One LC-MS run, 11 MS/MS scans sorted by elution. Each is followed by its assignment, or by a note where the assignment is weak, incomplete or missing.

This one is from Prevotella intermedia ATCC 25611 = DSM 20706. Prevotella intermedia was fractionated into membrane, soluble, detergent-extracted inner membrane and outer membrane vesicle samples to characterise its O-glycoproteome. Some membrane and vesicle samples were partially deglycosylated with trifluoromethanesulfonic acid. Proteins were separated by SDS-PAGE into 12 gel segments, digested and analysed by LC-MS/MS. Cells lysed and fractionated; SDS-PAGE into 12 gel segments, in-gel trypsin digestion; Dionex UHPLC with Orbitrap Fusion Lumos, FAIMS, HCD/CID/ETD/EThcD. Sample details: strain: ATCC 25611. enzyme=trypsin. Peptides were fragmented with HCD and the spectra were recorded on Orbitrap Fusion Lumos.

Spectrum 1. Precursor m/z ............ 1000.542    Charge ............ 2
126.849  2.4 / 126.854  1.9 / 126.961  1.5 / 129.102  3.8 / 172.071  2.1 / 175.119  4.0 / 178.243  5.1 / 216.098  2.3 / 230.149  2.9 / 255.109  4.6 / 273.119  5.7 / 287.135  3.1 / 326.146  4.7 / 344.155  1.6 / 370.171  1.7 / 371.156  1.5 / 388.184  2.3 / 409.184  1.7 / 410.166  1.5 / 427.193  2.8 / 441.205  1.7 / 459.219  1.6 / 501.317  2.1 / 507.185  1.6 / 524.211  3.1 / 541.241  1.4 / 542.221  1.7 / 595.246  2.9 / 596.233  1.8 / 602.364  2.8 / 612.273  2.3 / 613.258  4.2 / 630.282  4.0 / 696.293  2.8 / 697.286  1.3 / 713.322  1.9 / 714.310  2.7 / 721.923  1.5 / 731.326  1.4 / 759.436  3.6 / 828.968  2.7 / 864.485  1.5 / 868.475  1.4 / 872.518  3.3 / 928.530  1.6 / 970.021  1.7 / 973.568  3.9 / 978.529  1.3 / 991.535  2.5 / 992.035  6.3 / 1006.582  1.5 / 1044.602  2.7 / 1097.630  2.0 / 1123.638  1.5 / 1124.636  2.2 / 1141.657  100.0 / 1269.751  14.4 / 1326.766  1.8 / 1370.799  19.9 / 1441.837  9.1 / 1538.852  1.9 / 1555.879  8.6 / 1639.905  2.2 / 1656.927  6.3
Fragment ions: none
Top hit: unidentified

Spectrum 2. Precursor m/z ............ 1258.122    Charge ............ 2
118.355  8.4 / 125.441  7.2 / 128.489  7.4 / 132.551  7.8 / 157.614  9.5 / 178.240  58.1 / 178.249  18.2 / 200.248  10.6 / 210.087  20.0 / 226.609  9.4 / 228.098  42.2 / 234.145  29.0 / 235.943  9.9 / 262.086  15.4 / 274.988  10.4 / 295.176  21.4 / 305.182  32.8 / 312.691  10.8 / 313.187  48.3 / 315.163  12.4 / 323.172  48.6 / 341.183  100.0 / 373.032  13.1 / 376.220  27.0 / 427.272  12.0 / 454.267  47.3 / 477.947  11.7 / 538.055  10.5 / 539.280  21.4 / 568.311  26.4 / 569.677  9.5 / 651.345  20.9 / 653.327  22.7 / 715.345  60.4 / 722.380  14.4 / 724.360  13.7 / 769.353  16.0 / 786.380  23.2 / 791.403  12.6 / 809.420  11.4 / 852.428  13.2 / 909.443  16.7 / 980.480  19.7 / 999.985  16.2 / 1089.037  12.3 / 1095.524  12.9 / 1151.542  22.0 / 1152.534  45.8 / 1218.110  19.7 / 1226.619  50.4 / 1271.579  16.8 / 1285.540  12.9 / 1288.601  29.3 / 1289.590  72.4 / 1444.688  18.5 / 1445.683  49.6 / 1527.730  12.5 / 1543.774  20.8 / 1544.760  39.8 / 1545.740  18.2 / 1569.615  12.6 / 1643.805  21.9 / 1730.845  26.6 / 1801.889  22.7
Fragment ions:
| m/z | ion |
|---|---|
| 210.09 | b3-H2O |
| 228.10 | b3 |
| 234.15 | y2 |
| 262.09 | int(NM(+15.99)) |
| 305.18 | y3 |
| 313.19 | a4 |
| 323.17 | b4-H2O |
| 341.18 | b4 |
| 376.22 | y4 |
| 454.27 | b5 |
| 539.28 | y5 |
| 568.31 | b6 |
| 651.35 | b7-CH4SO |
| 653.33 | y6 |
| 715.35 | b7 |
| 722.38 | b8-CH4SO |
| 724.36 | y7 |
| 769.35 | b8-NH3 |
| 786.38 | b8 |
| 809.42 | b9-CH4SO |
| 852.43 | y8 |
| 909.44 | y9 |
| 980.48 | y10 |
| 1151.54 | y12 |
| 1271.58 | y13-NH3 |
| 1288.60 | y13 |
| 1444.69 | y15 |
| 1543.77 | y16 |
Top hit: (+26.02)-GGSIINM(+15.99)ASVVGVHGNAGQANYAASK
Match confidence: 0.90
Next best: n/a
PTMs: an acetaldehyde adduct on the N-terminus and oxidation on M7; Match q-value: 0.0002; Protein: 3-oxoacyl-[acyl-carrier-protein] reductase (fabG, A0A0H5BA35)

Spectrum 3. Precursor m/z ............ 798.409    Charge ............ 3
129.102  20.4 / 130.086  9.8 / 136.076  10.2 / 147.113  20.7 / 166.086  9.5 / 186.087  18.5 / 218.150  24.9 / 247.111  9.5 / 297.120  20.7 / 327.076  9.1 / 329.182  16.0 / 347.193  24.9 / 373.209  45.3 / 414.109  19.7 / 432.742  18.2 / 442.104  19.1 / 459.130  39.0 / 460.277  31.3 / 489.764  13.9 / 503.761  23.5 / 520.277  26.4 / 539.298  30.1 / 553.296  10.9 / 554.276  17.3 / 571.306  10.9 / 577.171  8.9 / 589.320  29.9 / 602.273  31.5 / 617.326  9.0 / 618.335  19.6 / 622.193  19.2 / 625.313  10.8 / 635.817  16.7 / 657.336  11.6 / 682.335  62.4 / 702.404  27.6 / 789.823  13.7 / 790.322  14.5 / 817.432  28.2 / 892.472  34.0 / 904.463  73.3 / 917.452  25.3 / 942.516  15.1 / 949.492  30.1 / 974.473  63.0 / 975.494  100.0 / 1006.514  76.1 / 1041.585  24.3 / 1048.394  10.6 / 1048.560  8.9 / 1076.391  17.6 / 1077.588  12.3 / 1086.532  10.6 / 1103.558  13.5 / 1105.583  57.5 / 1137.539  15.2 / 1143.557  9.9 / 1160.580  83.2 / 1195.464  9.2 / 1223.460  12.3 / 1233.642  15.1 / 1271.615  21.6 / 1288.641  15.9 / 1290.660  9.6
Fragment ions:
| m/z | ion |
|---|---|
| 129.10 | y1-H2O |
| 130.09 | y1-NH3 |
| 147.11 | y1 |
| 186.09 | int(QG) |
| 218.15 | y2 |
| 247.11 | b2 |
| 329.18 | y3-H2O |
| 347.19 | y3 |
| 460.28 | y4 |
| 503.76 | b9++ |
| 553.30 | b10++ |
| 554.28 | b4 |
| 571.31 | y5-H2O |
| 589.32 | y5 |
| 617.33 | b11++ |
| 618.34 | b5-CH4SO |
| 635.82 | y12-H2O++ |
| 682.34 | b5 |
| 702.40 | y6 |
| 817.43 | y7 |
| 892.47 | b7 |
| 904.46 | y8 |
| 942.52 | b9-CH4SO |
| 949.49 | b8 |
| 975.49 | y9 |
| 1006.51 | b9 |
| 1041.59 | b10-CH4SO |
| 1077.59 | a10 |
| 1086.53 | y10-NH3 |
| 1103.56 | y10 |
| 1105.58 | b10 |
| 1143.56 | y11-NH3 |
| 1160.58 | y11 |
| 1233.64 | b11 |
| 1271.62 | y12-NH3 |
| 1288.64 | y12 |
| 1290.66 | b12 |
Top hit: VM(+15.99)IH(+57.02)QPLGGVQGQASDIEIEAK
Match confidence: 0.70
Next best: other (0.30)

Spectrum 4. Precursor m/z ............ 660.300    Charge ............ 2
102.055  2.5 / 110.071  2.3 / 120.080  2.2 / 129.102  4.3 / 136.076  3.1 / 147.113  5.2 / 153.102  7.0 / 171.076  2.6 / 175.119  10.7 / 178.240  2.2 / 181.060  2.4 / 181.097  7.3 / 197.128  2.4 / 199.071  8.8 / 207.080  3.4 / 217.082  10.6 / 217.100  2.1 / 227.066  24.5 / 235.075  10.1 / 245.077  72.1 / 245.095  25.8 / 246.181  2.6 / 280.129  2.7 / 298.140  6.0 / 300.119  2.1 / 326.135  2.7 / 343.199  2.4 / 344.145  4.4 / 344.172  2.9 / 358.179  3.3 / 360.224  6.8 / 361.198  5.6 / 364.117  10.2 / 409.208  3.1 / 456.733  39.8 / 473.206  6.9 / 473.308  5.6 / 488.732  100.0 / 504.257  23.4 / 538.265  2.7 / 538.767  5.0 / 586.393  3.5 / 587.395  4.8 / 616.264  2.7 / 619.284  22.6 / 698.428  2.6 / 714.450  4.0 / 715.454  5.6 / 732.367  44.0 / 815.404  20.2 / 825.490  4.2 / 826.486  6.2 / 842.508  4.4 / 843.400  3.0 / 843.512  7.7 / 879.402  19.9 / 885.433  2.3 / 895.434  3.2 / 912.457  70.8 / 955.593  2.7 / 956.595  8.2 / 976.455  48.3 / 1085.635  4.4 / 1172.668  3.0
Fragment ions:
| m/z | ion |
|---|---|
| 102.06 | a1 |
| 175.12 | y1 |
| 197.13 | int(VP) |
| 217.08 | a2 |
| 217.10 | int(PM(+15.99)-CO) |
| 227.07 | b2-H2O |
| 245.08 | b2 |
| 245.10 | int(PM(+15.99)) |
| 326.14 | b3-H2O |
| 344.15 | b3 |
| 344.17 | y2-NH3 |
| 358.18 | int(PM(+15.99)L) |
| 361.20 | y2 |
| 456.73 | y7-CH4SO++ |
| 473.21 | int(PM(+15.99)LD) |
| 488.73 | y7++ |
| 504.26 | y3 |
| 538.27 | y8++ |
| 616.26 | int(PM(+15.99)LDE(+14.02)) |
| 619.28 | y4 |
| 732.37 | y5 |
| 815.40 | y6-CH4SO |
| 879.40 | y6 |
| 912.46 | y7-CH4SO |
| 976.46 | y7 |
Top hit: EDVPM(+15.99)LDE(+14.02)WR
Match confidence: 0.90
Next best: n/a
PTMs: oxidation on M5 and methylation on E8; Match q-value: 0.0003; Protein: Orotate phosphoribosyltransferase (pyrE, A0A0H5B1T6)

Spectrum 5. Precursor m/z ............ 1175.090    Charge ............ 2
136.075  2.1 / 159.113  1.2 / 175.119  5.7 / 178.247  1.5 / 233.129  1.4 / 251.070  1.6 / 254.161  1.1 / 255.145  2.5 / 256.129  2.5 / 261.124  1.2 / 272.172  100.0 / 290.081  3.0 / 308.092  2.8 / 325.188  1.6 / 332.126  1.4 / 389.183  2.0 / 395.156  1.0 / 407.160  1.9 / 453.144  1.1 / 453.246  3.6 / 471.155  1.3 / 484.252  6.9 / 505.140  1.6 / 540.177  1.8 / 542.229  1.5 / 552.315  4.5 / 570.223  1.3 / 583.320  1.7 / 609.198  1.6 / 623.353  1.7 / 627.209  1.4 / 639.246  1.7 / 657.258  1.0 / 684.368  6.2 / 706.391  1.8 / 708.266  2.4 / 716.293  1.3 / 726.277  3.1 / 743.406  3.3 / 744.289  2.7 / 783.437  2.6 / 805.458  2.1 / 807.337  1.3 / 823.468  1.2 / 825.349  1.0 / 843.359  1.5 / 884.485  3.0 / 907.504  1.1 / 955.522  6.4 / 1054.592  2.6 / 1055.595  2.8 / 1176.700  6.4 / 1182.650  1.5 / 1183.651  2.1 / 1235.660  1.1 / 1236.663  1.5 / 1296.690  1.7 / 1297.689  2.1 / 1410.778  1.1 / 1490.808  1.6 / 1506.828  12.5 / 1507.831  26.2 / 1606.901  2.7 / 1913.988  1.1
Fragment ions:
| m/z | ion |
|---|---|
| 136.08 | immonium Y |
| 159.11 | a2 |
| 175.12 | y1 |
| 251.07 | int(SM(+31.99)) |
| 254.16 | y2-H2O |
| 255.15 | y2-NH3 |
| 256.13 | b3-H2O |
| 272.17 | y2 |
| 290.08 | int(GSM(+31.99)-H2O) |
| 308.09 | int(GSM(+31.99)) |
| 325.19 | int(PLN) |
| 395.16 | int(SSYG) |
| 407.16 | int(GSM(+31.99)V) |
| 453.25 | int(PLNQ) |
| 471.16 | int(YGSM(+31.99)) |
| 484.25 | y4 |
| 552.32 | int(PLNQV) |
| 583.32 | y5 |
| 623.35 | int(PLNQVA) |
| 684.37 | y6 |
| 716.29 | a7 |
| 726.28 | b7-H2O |
| 744.29 | b7 |
| 783.44 | y7 |
| 825.35 | b8-H2O |
| 843.36 | b8 |
| 884.49 | y8 |
| 955.52 | y9 |
| 1054.59 | y10 |
| 1055.60 | y10 13C |
| 1182.65 | y11 |
| 1183.65 | y11 13C |
| 1296.69 | y12 |
| 1297.69 | y12 13C |
| 1506.83 | y14 |
Top hit: VSSYGSM(+31.99)VPLNQVATVTVPDPR
Match confidence: 0.85
Next best: other (0.15)
PTMs: dioxidation on M7; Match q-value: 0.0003; Protein: Ribosome-recycling factor (frr, A0A0H5B560)

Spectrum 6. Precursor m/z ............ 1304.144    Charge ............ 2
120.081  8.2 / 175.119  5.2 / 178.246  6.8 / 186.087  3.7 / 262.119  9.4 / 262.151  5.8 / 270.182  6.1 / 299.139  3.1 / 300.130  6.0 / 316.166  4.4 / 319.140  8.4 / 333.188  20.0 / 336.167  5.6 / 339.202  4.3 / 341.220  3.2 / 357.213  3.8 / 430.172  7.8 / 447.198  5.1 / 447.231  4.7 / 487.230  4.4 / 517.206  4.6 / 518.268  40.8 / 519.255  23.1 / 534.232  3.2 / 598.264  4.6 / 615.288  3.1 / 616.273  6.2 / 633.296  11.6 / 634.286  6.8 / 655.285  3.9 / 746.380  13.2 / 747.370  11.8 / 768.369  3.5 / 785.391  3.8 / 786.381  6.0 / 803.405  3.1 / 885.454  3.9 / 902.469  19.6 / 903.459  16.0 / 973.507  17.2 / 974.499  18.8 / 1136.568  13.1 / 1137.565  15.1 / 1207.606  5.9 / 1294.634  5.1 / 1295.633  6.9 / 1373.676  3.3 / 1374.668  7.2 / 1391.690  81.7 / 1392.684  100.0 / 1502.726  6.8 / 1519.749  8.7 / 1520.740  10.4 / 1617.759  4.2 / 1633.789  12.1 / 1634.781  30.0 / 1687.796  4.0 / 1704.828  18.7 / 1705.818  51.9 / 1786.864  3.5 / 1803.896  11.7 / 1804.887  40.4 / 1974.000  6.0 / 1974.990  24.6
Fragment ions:
| m/z | ion |
|---|---|
| 120.08 | immonium F |
| 175.12 | y1 |
| 186.09 | int(GQ) |
| 262.12 | b2 |
| 262.15 | y2 |
| 270.18 | int(VGI) |
| 300.13 | int(NGQ) |
| 319.14 | b3 |
| 333.19 | y3 |
| 341.22 | int(GIVA) |
| 357.21 | int(SVGI) |
| 430.17 | b4-NH3 |
| 447.20 | b4 |
| 447.23 | y4 |
| 517.21 | b5-NH3 |
| 518.27 | y5 |
| 534.23 | b5 |
| 615.29 | b6-H2O |
| 616.27 | b6-NH3 |
| 633.30 | b6 |
| 746.38 | y7 |
| 785.39 | b8-H2O |
| 786.38 | b8-NH3 |
| 803.41 | b8 |
| 885.45 | b9-NH3 |
| 902.47 | b9 |
| 973.51 | b10 |
| 1136.57 | y11 |
| 1137.57 | y11 13C |
| 1207.61 | y12 |
| 1294.63 | y13 |
| 1295.63 | precursor-NH3++ |
| 1373.68 | y14-H2O |
| 1374.67 | y14-NH3 |
| 1391.69 | y14 |
| 1392.68 | y14 13C |
| 1502.73 | y15-NH3 |
| 1519.75 | y15 |
| 1520.74 | y15 13C |
| 1617.76 | b16-NH3 |
| 1634.78 | b16 |
| 1687.80 | b17-H2O |
| 1705.82 | b17 |
| 1786.86 | y18-H2O |
| 1804.89 | y18 |
| 1974.99 | b20 |
Top hit: FNGQSVGIVAN(+0.98)QPSAYAGVLDANASR
Match confidence: 0.35
Next best: FNGQSVGIVANQ(+0.98)PSAYAGVLDANASR (0.05); other (0.60)

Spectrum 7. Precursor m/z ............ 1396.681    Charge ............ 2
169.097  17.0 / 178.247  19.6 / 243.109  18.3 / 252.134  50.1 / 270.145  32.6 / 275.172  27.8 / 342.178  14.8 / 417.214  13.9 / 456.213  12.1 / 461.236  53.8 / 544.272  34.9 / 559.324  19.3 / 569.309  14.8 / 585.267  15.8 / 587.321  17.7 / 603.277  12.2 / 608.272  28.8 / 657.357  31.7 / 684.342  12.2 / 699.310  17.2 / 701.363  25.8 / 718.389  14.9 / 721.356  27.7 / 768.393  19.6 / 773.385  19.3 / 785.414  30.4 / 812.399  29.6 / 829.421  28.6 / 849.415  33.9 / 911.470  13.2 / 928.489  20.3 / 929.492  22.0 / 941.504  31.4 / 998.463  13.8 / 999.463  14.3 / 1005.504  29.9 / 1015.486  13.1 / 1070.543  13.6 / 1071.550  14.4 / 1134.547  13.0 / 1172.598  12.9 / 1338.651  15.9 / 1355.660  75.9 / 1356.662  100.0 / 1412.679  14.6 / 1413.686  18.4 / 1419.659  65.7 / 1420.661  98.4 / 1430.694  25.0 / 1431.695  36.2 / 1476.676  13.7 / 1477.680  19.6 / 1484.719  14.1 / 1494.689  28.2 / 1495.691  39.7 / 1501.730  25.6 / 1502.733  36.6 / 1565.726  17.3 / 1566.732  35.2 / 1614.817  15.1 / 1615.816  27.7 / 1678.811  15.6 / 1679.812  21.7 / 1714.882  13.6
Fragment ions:
| m/z | ion |
|---|---|
| 252.13 | int(PAT-H2O) |
| 270.15 | int(PAT) |
| 275.17 | y3 |
| 342.18 | int(NQV) |
| 417.21 | int(PATF) |
| 456.21 | b5 |
| 461.24 | y5 |
| 585.27 | b6-H2O |
| 587.32 | int(PATFGL) |
| 603.28 | b6 |
| 773.39 | b8 |
| 998.46 | b10-NH3 |
| 999.46 | b10-NH3 13C |
| 1015.49 | b10 |
| 1419.66 | y13-H2O |
| 1420.66 | y13-H2O 13C |
| 1476.68 | y14-H2O |
| 1477.68 | y14-H2O 13C |
| 1494.69 | y14 |
| 1495.69 | y14 13C |
| 1565.73 | y15 |
| 1678.81 | y16 |
| 1679.81 | y16 13C |
Top hit: GEPATFGLNQVIAGWTEGVQLM(+31.99)GEGAK
Match confidence: 0.25
Next best: GEPATFGLNQVIAGW(+31.99)TEGVQLMGEGAK (0.15); other (0.60)

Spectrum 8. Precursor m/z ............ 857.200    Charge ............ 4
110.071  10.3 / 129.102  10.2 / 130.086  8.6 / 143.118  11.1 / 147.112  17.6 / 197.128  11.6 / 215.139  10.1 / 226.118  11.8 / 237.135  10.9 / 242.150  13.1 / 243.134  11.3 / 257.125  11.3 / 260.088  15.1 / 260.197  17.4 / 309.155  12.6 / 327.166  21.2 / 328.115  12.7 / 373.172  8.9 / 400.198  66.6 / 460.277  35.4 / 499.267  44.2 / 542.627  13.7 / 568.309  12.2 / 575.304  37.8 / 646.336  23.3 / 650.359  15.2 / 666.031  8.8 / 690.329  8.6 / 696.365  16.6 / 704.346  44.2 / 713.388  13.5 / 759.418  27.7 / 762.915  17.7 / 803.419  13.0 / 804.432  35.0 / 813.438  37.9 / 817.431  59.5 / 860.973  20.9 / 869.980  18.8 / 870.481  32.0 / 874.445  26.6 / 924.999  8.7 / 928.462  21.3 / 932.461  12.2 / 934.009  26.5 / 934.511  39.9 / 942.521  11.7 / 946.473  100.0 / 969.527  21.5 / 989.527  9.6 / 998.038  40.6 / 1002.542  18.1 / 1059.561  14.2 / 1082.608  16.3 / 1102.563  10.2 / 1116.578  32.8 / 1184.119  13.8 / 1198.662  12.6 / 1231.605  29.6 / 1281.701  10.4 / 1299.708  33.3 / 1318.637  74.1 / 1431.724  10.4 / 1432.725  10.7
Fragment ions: none
Top hit: not identified

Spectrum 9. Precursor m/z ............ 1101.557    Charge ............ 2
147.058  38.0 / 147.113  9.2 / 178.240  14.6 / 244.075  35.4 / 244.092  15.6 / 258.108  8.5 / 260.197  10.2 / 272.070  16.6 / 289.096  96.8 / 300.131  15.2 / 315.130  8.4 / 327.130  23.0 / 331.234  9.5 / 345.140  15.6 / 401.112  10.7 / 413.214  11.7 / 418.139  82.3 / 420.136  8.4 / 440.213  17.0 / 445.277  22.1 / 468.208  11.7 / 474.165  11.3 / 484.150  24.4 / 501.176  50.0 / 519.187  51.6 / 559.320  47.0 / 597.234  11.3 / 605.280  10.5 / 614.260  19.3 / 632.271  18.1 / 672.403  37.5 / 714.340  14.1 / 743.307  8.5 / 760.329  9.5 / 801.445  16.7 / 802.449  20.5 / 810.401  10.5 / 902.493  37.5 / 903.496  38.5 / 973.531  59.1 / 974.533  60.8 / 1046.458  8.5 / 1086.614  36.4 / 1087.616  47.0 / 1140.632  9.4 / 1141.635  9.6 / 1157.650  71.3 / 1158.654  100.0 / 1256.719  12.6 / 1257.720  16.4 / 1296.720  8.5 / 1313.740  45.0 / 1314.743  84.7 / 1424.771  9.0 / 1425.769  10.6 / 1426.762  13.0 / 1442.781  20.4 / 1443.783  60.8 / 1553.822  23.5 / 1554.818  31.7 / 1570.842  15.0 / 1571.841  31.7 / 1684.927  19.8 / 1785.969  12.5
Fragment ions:
| m/z | ion |
|---|---|
| 147.06 | a1 |
| 147.11 | y1 |
| 244.09 | int(NE) |
| 258.11 | int(QE) |
| 260.20 | y2 |
| 272.07 | b2-NH3 |
| 289.10 | b2 |
| 300.13 | int(NNA) |
| 315.13 | int(QEG) |
| 327.13 | int(NET-H2O) |
| 331.23 | y3 |
| 345.14 | int(NET) |
| 401.11 | b3-NH3 |
| 413.21 | int(INNA) |
| 418.14 | b3 |
| 445.28 | y4 |
| 501.18 | b4-H2O |
| 519.19 | b4 |
| 559.32 | y5 |
| 614.26 | b5-H2O |
| 632.27 | b5 |
| 672.40 | y6 |
| 743.31 | b6-NH3 |
| 760.33 | b6 |
| 801.45 | y7 |
| 902.49 | y8 |
| 903.50 | y8 13C |
| 973.53 | y9 |
| 974.53 | y9 13C |
| 1086.61 | y10 |
| 1087.62 | y10 13C |
| 1140.63 | y11-NH3 |
| 1141.64 | y11-NH3 13C |
| 1157.65 | y11 |
| 1158.65 | y11 13C |
| 1256.72 | y12 |
| 1257.72 | y12 13C |
| 1296.72 | y13-NH3 |
| 1313.74 | y13 |
| 1424.77 | y14-H2O |
| 1425.77 | y14-NH3 |
| 1426.76 | y14-NH3 13C |
| 1442.78 | y14 |
| 1553.82 | y15-NH3 |
| 1554.82 | y15-NH3 13C |
| 1570.84 | y15 |
Top hit: (+43.01)-MNETLQEGVALATEINNALK
Match confidence: 0.80
Next best: other (0.20)

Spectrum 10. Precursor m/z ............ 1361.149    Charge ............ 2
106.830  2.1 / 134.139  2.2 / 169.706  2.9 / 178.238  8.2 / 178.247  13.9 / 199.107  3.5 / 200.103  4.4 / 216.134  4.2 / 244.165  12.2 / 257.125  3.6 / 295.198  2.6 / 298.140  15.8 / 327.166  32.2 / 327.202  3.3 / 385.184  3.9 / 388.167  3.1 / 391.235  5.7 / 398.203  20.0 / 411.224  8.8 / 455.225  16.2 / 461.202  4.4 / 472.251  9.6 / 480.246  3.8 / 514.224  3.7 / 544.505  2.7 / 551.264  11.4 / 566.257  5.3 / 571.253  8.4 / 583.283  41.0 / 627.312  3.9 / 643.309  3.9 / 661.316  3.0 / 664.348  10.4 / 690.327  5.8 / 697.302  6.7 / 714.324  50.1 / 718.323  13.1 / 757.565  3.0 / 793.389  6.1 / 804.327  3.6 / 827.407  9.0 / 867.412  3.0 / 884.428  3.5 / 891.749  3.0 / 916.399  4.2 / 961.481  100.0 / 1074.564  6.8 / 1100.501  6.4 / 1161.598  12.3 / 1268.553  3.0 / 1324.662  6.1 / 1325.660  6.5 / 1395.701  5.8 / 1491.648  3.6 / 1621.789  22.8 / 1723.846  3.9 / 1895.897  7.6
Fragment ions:
| m/z | ion |
|---|---|
| 199.11 | b2 |
| 200.10 | int(AQ) |
| 244.17 | y2 |
| 257.13 | int(QAG) |
| 298.14 | int(PEA) |
| 327.17 | b3 |
| 385.18 | int(QAGQ) |
| 388.17 | int(AGQM) |
| 391.24 | y3 |
| 398.20 | b4 |
| 411.22 | int(IPAE) |
| 455.23 | b5 |
| 461.20 | int(PEAY) |
| 551.26 | y4 |
| 566.26 | b6-NH3 |
| 571.25 | int(PAEIC(+57.02)) |
| 583.28 | b6 |
| 661.32 | int(PEAYSI) |
| 664.35 | y5 |
| 697.30 | b7-NH3 |
| 714.32 | b7 |
| 718.32 | int(PAEIC(+57.02)F) |
| 793.39 | y6 |
| 827.41 | b8 |
| 884.43 | b9 |
| 961.48 | y8 |
| 1074.56 | y9 |
| 1100.50 | b11 |
| 1161.60 | y10 |
| 1324.66 | y11 |
| 1325.66 | y11 13C |
| 1395.70 | y12 |
| 1621.79 | y14 |
Top hit: (+26.02)-TAQAGQMLGDTPEAYSIPAEIC(+57.02)FPK
Match confidence: 0.90
Next best: n/a
PTMs: an acetaldehyde adduct on the N-terminus and carbamidomethylation on C22; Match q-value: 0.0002

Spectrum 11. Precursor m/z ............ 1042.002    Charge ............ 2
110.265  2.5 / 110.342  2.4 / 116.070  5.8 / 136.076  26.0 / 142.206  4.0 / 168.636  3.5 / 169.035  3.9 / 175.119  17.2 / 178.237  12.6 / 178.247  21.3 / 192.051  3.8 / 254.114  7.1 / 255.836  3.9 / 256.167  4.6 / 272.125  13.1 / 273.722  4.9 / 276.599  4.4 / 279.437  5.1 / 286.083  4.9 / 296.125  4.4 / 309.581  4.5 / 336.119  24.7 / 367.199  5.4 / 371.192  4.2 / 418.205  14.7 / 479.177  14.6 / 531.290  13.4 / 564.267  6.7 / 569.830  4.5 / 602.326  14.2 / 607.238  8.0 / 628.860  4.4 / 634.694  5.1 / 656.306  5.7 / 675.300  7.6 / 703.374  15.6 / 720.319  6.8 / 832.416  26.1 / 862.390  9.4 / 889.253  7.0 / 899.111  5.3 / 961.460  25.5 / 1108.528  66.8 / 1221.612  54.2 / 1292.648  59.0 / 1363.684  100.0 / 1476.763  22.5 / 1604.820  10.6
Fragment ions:
| m/z | ion |
|---|---|
| 136.08 | immonium Y |
| 175.12 | y1 |
| 254.11 | int(E(+14.02)Q-H2O) |
| 256.17 | int(IAA) |
| 272.13 | int(E(+14.02)Q) |
| 336.12 | b3 |
| 418.21 | y3 |
| 479.18 | b4 |
| 531.29 | y4 |
| 602.33 | y5 |
| 607.24 | b5 |
| 703.37 | y6 |
| 720.32 | b6 |
| 832.42 | y7 |
| 862.39 | b8 |
| 961.46 | y8 |
| 1108.53 | y9 |
| 1221.61 | y10 |
| 1292.65 | y11 |
| 1363.68 | y12 |
| 1476.76 | y13 |
| 1604.82 | y14 |
Top hit: DGYE(+14.02)QIAALFEETAINER
Match confidence: 0.90
Next best: n/a
PTMs: methylation on E4; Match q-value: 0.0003